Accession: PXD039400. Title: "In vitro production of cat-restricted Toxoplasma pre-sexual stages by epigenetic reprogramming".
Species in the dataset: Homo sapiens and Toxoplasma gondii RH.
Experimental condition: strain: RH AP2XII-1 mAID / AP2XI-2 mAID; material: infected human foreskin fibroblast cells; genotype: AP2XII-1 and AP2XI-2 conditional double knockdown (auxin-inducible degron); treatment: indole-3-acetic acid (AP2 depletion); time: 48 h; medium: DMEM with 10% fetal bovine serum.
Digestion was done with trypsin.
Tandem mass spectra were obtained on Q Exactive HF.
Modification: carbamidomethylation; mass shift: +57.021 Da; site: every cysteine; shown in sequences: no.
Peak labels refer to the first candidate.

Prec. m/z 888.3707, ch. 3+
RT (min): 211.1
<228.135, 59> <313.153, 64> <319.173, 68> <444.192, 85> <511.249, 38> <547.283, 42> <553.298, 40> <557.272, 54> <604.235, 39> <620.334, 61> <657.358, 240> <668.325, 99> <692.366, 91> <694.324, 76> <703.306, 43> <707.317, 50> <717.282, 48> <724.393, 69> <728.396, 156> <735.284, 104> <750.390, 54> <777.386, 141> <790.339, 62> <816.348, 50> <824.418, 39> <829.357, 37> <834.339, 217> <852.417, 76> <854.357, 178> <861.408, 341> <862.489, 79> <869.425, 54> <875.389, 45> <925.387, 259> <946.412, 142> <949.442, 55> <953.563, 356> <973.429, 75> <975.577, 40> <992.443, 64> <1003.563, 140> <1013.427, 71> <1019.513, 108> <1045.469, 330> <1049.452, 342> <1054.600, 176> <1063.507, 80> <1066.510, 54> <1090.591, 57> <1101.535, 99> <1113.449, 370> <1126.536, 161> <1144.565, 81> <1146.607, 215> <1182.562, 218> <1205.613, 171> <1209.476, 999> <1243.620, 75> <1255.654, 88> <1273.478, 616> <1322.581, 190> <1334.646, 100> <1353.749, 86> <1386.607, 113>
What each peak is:
313.153: internal PTN
319.173: y3
444.192: internal PTNM
547.283: y5
557.272: internal PTNMI
694.324: y6
717.282: b7-H2O
735.284: b7
816.348: b8-H2O
834.339: b8
854.357: y7
925.387: y8
1049.452: y10-CH4SO
1113.449: y10
1209.476: y11-CH4SO
1273.478: y11
Sequences that fit:
1. VMCEASGVPTNMICGMACM(ox)LDSGR (prob. 90%)
Chemical formula: C103H175N31O37S7; Precursor error: +3.5 ppm; Bond coverage: 9 of 23; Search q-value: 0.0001; Protein: L-lactate dehydrogenase (BN1205_023290, A0A0F7UY31); Residues: 141-164; Species: Toxoplasma gondii; Observed mass: 2662.090 Da; Order taken from the database: V1-G7, P9-I13, G15-M16, L20-D21, S22-R24